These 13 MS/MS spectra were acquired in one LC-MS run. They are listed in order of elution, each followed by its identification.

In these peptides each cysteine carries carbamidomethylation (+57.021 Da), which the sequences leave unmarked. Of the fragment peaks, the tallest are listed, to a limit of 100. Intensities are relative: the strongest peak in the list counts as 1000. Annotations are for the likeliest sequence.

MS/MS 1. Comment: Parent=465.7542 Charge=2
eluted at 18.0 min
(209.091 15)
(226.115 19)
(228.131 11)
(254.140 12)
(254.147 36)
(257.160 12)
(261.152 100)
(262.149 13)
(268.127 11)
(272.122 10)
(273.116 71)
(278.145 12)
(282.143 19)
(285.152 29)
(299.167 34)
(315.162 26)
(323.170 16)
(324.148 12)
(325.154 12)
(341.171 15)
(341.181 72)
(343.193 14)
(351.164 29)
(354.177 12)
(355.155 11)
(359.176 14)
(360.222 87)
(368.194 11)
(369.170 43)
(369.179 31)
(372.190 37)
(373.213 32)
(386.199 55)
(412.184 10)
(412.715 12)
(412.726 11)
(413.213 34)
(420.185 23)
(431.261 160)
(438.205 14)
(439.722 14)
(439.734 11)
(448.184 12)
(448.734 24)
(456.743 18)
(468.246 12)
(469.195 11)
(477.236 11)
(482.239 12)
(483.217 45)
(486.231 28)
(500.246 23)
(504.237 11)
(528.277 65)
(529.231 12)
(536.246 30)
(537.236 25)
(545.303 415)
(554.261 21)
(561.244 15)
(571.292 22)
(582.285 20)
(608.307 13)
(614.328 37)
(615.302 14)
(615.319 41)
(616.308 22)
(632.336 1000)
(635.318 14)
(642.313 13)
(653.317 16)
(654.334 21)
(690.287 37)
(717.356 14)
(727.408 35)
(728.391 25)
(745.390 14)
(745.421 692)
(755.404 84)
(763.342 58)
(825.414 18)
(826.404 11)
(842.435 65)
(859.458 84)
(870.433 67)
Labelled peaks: 261.152 = y2, 360.222 = y3, 431.261 = y4, 545.303 = y5, 632.336 = y6, 745.421 = y7, 373.213 = y7^2, 859.458 = y8, 299.167 = b3, 386.199 = b4, 500.246 = b5, 571.292 = b6, 343.193 = y3-17, 528.277 = y5-17, 614.328 = y6-18, 615.302 = y6-17, 727.408 = y7-18, 728.391 = y7-17, 842.435 = y8-17, 282.143 = b3-17, 368.194 = b4-18, 369.179 = b4-17, 482.239 = b5-18, 483.217 = b5-17, 554.261 = b6-17, 653.317 = b7-17, 456.743 = precursor-18^2, 273.116 = SNA internal, 372.190 = SNAV internal
Proposed peptide: ANLSNAVNK
ID confidence: confident, 99%
Runners-up: none in contention
Explained intensity: 73%; Protein: Crotonobetainyl-CoA reductase (NEF87_001191, A0ABY6HN16); Residues whose order the peaks leave open: N8-K9

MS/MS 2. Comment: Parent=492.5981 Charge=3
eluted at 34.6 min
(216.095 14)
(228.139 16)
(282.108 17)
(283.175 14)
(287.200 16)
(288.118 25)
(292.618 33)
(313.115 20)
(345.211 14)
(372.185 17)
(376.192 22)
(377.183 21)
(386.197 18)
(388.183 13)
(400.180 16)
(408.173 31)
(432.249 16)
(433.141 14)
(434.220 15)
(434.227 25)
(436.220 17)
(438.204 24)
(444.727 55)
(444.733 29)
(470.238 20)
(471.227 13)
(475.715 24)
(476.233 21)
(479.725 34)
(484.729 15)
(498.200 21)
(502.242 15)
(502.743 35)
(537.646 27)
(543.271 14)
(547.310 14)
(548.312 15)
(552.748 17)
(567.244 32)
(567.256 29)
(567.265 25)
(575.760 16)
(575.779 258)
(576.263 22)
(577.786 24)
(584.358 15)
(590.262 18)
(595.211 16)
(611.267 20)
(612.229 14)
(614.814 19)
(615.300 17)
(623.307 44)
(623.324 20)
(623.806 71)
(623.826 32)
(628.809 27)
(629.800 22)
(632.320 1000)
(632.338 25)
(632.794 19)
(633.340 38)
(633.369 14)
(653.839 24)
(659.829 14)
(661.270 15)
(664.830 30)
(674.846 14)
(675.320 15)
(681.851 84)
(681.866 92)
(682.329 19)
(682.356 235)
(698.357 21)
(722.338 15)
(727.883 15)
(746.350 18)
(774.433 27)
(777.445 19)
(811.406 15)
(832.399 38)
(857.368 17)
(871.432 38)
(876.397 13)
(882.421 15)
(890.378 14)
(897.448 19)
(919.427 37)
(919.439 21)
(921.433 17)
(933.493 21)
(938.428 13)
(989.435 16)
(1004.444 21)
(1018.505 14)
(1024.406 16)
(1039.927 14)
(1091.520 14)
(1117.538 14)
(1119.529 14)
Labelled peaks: 345.211 = y3, 432.249 = y4, 675.320 = y6, 444.733 = y8^2, 502.242 = y9^2, 575.779 = y10^2, 632.320 = y11^2, 681.851 = y12^2, 614.814 = b11^2, 871.432 = y8-17, 436.220 = y8-17^2, 567.265 = y10-17^2, 623.307 = y11-18^2, 623.806 = y11-17^2, 400.180 = NSPT internal
Proposed peptide: LVLFDGRENSPTK
ID confidence: confident, 99%
Runners-up: none in contention
Explained intensity: 45%; Protein: dTDP-4-dehydrorhamnose 3,5-epimerase (NEF87_004329, A0ABY6I012); Residues whose order the peaks leave open: G6-R7, E8-N9, T12-K13

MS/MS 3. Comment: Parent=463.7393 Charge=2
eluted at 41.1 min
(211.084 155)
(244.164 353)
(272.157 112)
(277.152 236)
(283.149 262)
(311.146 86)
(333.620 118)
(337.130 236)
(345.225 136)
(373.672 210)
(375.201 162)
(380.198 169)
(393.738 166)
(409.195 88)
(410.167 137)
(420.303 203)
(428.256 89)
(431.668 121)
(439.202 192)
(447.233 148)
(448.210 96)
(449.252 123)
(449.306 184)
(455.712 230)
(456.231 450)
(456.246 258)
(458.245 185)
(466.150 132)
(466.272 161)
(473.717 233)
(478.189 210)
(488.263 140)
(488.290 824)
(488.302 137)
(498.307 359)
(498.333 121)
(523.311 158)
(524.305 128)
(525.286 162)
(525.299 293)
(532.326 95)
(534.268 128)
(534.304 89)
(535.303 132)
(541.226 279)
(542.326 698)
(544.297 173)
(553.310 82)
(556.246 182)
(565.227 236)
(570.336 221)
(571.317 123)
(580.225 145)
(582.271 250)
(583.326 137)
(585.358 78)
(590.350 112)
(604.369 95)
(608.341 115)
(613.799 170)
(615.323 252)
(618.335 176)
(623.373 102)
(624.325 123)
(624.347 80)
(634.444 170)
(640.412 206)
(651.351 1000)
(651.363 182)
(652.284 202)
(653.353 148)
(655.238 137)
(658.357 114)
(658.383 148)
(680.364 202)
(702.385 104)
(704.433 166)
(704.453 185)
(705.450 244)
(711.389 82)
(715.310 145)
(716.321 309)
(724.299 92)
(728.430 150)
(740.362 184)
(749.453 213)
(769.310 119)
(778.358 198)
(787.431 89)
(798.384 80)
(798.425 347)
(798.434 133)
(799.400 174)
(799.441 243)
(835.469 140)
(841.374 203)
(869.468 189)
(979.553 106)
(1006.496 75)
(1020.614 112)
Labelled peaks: 244.164 = y2, 375.201 = y3, 488.290 = y4, 651.351 = y5, 798.425 = y6, 869.468 = y7, 439.202 = b4, 534.268 = b5-18
Proposed peptide: GAFYIMPK
ID confidence: confident, 99%
Runners-up: none in contention
Explained intensity: 17%; Protein: Aromatic-amino-acid aminotransferase 2 (NEF87_002444, A0ABY6HUD6); Residues whose order the peaks leave open: P7-K8

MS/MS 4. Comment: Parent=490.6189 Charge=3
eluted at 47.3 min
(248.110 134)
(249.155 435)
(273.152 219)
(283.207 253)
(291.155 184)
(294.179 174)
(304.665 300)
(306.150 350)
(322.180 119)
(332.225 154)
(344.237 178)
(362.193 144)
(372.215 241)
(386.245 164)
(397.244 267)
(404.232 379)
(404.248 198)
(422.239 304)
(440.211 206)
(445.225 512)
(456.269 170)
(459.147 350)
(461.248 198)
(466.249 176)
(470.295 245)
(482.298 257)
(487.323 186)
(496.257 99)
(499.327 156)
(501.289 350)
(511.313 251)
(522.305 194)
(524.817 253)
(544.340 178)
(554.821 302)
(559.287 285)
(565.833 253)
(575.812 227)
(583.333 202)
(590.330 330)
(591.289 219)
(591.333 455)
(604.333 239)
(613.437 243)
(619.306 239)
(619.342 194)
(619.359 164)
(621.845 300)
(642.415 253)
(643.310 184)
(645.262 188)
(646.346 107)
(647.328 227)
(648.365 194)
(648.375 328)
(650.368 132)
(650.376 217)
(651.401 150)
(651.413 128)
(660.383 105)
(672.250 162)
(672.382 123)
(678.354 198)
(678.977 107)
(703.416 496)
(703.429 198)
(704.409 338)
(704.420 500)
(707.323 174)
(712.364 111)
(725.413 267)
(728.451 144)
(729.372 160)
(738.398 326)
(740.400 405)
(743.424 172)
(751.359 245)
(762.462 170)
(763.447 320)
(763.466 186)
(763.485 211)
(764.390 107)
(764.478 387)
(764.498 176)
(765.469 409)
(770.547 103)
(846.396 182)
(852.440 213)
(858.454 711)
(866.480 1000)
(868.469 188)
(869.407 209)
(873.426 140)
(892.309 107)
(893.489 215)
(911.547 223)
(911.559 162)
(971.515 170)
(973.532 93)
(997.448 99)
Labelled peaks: 294.179 = y2, 422.239 = y4, 672.382 = y6, 743.424 = y7, 372.215 = y7^2, 858.454 = y8, 971.515 = y9, 621.845 = y12^2, 386.245 = b4, 499.327 = b5, 911.559 = b9, 524.817 = b10^2, 404.232 = y4-18, 482.298 = b5-17
Proposed peptide: KVGTILDAIHAGFK
ID confidence: probable, 90%
Runners-up: none in contention
Explained intensity: 15%; Protein: NADPH dehydrogenase (NEF87_004721, A0ABY6I0U1); Residues whose order the peaks leave open: K1-V2, G3-T4, A11-G12, F13-K14

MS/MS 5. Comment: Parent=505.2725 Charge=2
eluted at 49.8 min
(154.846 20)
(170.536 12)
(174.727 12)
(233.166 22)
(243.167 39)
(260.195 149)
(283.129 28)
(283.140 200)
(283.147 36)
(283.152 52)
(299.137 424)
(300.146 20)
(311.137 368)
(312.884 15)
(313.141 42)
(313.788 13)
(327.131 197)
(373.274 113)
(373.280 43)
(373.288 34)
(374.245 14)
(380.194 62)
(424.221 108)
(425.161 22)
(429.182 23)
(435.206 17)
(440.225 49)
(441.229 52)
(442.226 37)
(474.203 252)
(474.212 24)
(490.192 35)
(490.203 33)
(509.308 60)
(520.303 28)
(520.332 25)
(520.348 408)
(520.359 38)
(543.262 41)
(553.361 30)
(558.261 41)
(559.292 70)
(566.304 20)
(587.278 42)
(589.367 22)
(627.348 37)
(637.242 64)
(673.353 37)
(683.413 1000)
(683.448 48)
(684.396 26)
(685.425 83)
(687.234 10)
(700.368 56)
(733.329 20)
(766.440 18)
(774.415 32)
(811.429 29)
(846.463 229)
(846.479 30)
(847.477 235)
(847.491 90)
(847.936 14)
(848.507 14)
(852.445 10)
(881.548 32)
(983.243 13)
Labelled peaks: 260.195 = y2, 373.280 = y3, 520.348 = y4, 683.413 = y5, 846.479 = y6, 327.131 = b2, 490.203 = b3, 243.167 = y2-17, 299.137 = a2, 311.137 = YF internal, 374.245 = FIL internal, 424.221 = YFI internal, 474.203 = YYF internal
Proposed peptide: YYYFILK
ID confidence: confident, 98%
Runners-up: none in contention
Explained intensity: 56%; Protein: threonine--tRNA ligase (NEF87_001418, A0ABY6HNP2); Residues whose order the peaks leave open: L6-K7

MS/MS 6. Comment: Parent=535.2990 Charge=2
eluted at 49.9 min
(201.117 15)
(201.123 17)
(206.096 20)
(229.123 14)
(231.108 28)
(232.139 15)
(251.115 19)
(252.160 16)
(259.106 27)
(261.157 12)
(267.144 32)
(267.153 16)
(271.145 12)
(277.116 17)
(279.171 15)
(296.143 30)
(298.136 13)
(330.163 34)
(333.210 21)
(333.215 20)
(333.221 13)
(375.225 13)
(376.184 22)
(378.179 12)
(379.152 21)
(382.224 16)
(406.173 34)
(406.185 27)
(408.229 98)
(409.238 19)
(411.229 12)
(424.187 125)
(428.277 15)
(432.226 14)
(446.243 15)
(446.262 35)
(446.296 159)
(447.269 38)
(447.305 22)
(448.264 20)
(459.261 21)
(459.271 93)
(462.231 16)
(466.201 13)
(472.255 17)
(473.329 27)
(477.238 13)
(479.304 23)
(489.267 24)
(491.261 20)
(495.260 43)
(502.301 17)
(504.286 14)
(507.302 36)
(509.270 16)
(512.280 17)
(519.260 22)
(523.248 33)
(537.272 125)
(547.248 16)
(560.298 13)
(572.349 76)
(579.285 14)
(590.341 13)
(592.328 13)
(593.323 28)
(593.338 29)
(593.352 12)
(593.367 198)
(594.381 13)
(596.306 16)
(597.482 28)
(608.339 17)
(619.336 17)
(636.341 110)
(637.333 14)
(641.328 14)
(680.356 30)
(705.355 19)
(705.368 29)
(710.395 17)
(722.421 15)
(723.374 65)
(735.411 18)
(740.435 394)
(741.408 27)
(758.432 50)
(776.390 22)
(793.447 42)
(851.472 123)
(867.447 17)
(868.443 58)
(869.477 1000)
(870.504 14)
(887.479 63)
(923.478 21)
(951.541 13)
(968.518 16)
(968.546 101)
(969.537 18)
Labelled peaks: 333.215 = y3, 446.296 = y4, 593.367 = y5, 740.435 = y6, 869.477 = y7, 968.546 = y8, 201.123 = b2, 330.163 = b3, 477.238 = b4, 923.478 = b8, 722.421 = y6-18, 851.472 = y7-18, 259.106 = EF-18 internal, 277.116 = EF internal, 376.184 = VEF internal, 406.173 = EFF-18 internal, 408.229 = FFL internal, 424.187 = EFF internal, 537.272 = EFFL internal
Proposed peptide: TVEFFLVSK
ID confidence: confident, 99%
Runners-up: none in contention
Explained intensity: 56%; Protein: DUF11 domain-containing protein (NEF87_004105, A0ABY6HWE5); Residues whose order the peaks leave open: V7-S8

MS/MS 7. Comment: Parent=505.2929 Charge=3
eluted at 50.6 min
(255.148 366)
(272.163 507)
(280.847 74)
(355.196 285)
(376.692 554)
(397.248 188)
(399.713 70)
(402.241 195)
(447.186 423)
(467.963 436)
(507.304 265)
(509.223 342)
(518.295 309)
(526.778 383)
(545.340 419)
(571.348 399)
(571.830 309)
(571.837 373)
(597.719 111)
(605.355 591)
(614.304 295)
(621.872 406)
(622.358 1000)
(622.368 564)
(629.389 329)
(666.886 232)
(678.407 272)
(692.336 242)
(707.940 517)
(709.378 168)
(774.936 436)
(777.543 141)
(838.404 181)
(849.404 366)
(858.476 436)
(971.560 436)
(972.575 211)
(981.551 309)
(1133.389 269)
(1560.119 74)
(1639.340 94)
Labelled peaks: 858.476 = y7, 971.560 = y8, 571.348 = y10^2, 621.872 = y11^2, 678.407 = y12^2, 272.163 = b3, 355.196 = b4-18, 981.551 = b10-17, 622.368 = y11^2 isotope
Proposed peptide: TGLTGLLNDLNVRK
ID confidence: probable, 90%
Runners-up: none in contention
Explained intensity: 27%; Protein: nicotinamidase (NEF87_004546, A0ABY6HY33); Residues whose order the peaks leave open: T1-G2, G5-L6, N8-K14

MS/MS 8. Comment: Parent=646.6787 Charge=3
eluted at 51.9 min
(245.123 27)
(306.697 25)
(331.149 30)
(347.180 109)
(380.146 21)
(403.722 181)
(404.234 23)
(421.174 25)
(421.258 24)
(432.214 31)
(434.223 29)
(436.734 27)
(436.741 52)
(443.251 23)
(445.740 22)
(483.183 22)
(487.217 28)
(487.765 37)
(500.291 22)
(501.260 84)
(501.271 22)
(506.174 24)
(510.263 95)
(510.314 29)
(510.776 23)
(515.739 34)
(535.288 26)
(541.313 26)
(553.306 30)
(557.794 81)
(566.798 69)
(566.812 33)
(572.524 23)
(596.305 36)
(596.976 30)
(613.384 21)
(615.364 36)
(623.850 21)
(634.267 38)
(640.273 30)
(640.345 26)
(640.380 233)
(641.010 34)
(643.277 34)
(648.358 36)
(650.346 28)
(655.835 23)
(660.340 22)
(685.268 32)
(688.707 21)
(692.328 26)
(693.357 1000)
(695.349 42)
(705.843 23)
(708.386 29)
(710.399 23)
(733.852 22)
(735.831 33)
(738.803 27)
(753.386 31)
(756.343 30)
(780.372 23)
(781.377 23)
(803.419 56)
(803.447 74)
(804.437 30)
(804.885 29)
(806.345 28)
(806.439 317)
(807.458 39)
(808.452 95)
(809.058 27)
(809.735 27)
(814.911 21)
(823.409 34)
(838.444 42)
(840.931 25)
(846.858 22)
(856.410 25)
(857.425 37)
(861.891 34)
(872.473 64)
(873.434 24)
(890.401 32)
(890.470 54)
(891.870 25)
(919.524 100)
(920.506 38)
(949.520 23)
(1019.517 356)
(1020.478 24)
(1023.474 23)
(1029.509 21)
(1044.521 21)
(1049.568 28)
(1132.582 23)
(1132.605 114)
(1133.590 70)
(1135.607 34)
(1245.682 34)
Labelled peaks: 596.305 = y5, 693.357 = y6, 347.180 = y6^2, 806.439 = y7, 403.722 = y7^2, 919.524 = y8, 1135.607 = y10, 541.313 = b5, 640.380 = b6, 803.447 = b7, 890.470 = b8, 445.740 = b8^2, 1019.517 = b9, 510.263 = b9^2, 1132.605 = b10, 566.798 = b10^2, 1245.682 = b11, 432.214 = y4-17, 872.473 = b8-18, 873.434 = b8-17, 436.734 = b8-18^2, 501.260 = b9-18^2, 557.794 = b10-18^2, 641.010 = precursor-17^3, 380.146 = YSE internal, 443.251 = SEIL internal
Proposed peptide: VRDLGVYSEILPFNTSK
ID confidence: confident, 99%
Runners-up: none in contention
Explained intensity: 59%; Protein: GMP synthase [glutamine-hydrolyzing] (guaA, A0ABY6HYM2); Residues whose order the peaks leave open: V1-G5, F13-K17

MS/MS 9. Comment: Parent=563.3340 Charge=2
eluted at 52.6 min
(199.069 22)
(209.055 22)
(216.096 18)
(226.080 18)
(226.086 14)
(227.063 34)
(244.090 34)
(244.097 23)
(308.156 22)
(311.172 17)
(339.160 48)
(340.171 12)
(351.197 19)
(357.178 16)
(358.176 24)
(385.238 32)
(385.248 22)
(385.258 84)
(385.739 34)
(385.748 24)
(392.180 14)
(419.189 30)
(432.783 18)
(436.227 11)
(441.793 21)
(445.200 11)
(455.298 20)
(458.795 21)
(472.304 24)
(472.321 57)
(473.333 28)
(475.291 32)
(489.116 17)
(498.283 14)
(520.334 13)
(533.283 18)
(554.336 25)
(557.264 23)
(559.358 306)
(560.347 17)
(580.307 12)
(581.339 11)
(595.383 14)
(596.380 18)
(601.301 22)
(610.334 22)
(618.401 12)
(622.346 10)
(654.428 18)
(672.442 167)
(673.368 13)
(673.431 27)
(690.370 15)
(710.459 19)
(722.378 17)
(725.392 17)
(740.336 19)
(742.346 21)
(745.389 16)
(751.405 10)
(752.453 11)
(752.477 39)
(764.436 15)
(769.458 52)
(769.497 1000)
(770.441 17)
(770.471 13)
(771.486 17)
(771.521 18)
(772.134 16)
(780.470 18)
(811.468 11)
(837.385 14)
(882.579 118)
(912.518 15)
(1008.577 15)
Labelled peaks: 472.321 = y4, 559.358 = y5, 672.442 = y6, 769.497 = y7, 385.248 = y7^2, 882.579 = y8, 441.793 = y8^2, 244.090 = b2, 357.178 = b3, 725.392 = b7, 455.298 = y4-17, 654.428 = y6-18, 752.477 = y7-17, 432.783 = y8-18^2, 226.080 = b2-18, 227.063 = b2-17, 436.227 = b4-18, 216.096 = a2, 554.336 = precursor-18^2, 595.383 = PLSALI internal
Proposed peptide: ENLPLSALIR
ID confidence: confident, 99%
Runners-up: none in contention
Explained intensity: 63%; Protein: Phosphoglucomutase/phosphomannomutase (NEF87_004030, A0ABY6HW59); Residues whose order the peaks leave open: E1-N2, L8-R10

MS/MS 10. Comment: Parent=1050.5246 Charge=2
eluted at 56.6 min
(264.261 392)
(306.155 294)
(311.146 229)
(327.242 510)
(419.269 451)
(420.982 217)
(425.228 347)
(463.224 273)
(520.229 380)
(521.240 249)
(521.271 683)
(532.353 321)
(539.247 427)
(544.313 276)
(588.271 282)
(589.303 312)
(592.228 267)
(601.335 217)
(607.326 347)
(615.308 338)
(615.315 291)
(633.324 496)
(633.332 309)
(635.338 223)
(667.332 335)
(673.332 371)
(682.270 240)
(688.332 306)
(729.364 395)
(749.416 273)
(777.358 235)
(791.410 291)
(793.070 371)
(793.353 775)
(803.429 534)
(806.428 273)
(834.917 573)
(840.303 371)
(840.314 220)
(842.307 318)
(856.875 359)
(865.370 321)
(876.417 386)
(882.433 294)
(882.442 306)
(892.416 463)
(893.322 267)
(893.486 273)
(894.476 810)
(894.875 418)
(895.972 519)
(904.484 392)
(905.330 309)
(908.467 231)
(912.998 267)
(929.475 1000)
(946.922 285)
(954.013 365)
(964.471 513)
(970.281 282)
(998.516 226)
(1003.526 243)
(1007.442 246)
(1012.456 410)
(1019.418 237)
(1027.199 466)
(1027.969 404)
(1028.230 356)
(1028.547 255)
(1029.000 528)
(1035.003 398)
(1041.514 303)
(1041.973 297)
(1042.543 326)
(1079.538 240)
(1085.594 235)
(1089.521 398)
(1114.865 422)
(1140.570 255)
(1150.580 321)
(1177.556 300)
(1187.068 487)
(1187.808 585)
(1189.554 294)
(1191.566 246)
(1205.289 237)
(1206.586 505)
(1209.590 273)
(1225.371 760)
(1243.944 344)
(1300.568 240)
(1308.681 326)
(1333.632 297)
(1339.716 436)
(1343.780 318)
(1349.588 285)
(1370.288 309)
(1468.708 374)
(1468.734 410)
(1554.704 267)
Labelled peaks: 749.416 = y7, 806.428 = y8, 893.486 = y9, 520.229 = b5, 633.324 = b6, 793.353 = b7, 892.416 = b8, 1007.442 = b9, 1191.566 = y12-17, 615.315 = b6-18, 1189.554 = b11-18, 1333.632 = b13-18, 1041.514 = precursor-18^2
Proposed peptide: DYGALLCVDTVSGM[Oxidation]AGTLIK
ID confidence: probable, 90%
Runners-up: none in contention
Explained intensity: 13%; Protein: 2-aminoethylphosphonate--pyruvate transaminase (NEF87_002045, A0ABY6HQH5); Residues whose order the peaks leave open: D1-L5, T10-V11, M14-K20

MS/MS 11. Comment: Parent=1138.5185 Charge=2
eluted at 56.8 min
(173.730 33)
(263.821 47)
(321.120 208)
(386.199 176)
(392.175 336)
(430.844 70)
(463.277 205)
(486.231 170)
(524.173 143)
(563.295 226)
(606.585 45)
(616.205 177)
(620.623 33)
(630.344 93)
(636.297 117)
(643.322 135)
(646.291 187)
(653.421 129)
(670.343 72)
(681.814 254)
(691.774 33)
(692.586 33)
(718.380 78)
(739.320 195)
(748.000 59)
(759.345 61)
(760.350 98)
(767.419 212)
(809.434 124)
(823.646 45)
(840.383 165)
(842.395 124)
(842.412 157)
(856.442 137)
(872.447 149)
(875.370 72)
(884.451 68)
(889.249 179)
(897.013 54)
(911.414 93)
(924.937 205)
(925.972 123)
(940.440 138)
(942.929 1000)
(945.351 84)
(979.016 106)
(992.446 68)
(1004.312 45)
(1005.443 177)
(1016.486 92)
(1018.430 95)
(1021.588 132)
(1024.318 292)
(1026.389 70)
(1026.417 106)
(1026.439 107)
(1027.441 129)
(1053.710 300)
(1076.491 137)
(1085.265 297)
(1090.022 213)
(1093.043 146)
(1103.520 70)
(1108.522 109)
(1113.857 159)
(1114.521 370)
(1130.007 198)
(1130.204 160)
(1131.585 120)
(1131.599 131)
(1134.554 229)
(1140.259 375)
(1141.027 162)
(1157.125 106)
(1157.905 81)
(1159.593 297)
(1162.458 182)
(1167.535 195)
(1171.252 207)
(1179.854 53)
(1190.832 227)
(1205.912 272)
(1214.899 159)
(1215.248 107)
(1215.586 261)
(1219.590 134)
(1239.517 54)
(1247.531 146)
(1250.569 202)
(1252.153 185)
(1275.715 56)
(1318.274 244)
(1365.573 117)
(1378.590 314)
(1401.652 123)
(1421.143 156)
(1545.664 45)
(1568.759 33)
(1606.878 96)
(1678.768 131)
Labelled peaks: 840.383 = y7, 911.414 = y8, 1026.439 = y9, 1401.652 = y12, 942.929 = y17^2, 392.175 = b3, 760.350 = b7, 875.370 = b8, 1130.007 = precursor-17^2, 1027.441 = y9 isotope
Proposed peptide: YLDPGDVDYLVDASDNFETK
ID confidence: probable, 90%
Runners-up: none in contention
Explained intensity: 15%; Protein: SAMP-activating enzyme E1 (NEF87_002973, A0ABY6HT46); Residues whose order the peaks leave open: Y1-D3, P4-V7, Y9-V11, S14-K20

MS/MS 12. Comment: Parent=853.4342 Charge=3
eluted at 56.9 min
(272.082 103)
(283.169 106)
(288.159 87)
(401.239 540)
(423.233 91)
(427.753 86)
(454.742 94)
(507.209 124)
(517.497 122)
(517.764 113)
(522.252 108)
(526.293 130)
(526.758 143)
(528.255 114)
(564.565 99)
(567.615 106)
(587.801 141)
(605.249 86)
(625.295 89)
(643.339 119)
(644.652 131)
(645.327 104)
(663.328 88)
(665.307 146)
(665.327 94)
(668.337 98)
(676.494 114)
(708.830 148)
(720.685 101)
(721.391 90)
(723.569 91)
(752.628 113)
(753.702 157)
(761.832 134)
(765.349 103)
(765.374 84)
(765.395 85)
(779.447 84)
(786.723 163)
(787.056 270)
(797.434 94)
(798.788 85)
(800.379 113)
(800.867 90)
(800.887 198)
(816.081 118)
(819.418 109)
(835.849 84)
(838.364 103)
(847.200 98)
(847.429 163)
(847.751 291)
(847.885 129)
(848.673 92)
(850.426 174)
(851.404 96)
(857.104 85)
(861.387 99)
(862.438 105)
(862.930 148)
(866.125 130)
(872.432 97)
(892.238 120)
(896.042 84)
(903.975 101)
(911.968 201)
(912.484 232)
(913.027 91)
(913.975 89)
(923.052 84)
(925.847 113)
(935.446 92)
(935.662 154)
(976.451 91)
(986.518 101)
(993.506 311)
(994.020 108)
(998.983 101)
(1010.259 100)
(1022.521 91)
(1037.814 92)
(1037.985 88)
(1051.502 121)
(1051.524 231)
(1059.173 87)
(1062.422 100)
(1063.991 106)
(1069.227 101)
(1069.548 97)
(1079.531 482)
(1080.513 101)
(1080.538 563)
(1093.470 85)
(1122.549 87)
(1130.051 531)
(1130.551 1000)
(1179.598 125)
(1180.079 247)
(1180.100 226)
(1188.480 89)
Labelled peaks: 587.801 = y12^2, 993.506 = y19^2, 1079.531 = y21^2, 1130.051 = y22^2, 753.702 = y22^3, 1179.598 = y23^2, 786.723 = y23^3, 401.239 = b4, 862.438 = b16^2, 911.968 = b17^2, 1051.502 = b10-18, 847.429 = precursor-18^3, 847.751 = precursor-17^3, 787.056 = y23^3 isotope, 1130.551 = y22^2 isotope, 1180.100 = y23^2 isotope
Proposed peptide: ISVTGDYVSFTTITHTVGAGVSSMK
ID confidence: probable, 90%
Runners-up: none in contention
Explained intensity: 33%; Protein: Uncharacterized protein (NEF87_002897, A0ABY6HW77); Residues whose order the peaks leave open: I1-S2, G5-D6, Y7-I13, T14-T16, G18-K25

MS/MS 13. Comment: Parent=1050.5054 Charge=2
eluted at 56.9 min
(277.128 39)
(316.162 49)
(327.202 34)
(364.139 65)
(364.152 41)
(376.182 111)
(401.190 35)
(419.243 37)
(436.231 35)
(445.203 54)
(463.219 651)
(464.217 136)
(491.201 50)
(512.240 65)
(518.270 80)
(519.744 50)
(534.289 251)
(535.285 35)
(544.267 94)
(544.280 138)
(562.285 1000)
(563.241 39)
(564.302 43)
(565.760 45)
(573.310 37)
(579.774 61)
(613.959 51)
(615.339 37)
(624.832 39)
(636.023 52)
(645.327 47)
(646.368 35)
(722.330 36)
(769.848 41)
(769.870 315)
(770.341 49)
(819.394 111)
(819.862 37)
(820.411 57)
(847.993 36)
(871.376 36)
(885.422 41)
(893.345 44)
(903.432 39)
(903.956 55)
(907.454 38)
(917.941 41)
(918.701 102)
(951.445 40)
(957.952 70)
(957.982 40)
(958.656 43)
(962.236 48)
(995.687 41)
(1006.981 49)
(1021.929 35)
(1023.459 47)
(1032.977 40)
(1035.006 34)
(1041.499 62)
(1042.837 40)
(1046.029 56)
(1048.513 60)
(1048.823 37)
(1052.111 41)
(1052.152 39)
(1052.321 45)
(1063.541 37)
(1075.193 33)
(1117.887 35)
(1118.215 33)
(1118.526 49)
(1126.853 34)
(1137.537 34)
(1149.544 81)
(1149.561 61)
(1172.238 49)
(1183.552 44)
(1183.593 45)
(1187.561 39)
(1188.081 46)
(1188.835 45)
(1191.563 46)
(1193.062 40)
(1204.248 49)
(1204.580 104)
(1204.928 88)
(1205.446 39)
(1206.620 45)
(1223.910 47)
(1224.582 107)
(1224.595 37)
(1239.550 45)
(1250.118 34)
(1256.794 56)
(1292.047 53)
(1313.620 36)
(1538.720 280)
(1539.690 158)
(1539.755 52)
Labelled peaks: 419.243 = y3, 646.368 = y6, 1048.513 = y10, 1149.561 = y11, 1538.720 = y14, 769.870 = y14^2, 819.394 = y15^2, 463.219 = b4, 562.285 = b5, 951.445 = b8, 316.162 = b3-18, 445.203 = b4-18, 544.280 = b5-18, 534.289 = a5, 1041.499 = precursor-18^2, 364.152 = SFE internal
Proposed peptide: VSFEVPEYTADTDGLGMLR
ID confidence: probable, 90%
Runners-up: none in contention
Explained intensity: 43%; Protein: GDP-mannose 4,6-dehydratase (gmd, A0ABY6HZN3); Residues whose order the peaks leave open: V1-E4, P6-Y8, A10-D13, G14-G16, M17-R19

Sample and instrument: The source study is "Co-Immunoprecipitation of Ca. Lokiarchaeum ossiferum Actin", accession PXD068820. organism=Candidatus Lokiarchaeum ossiferum. The sample: material: formaldehyde-crosslinked cell lysate; treatment: IgG beads (control); extract: immunoprecipitation, on-bead digest. Protease used: trypsin. Recorded on timsTOF HT.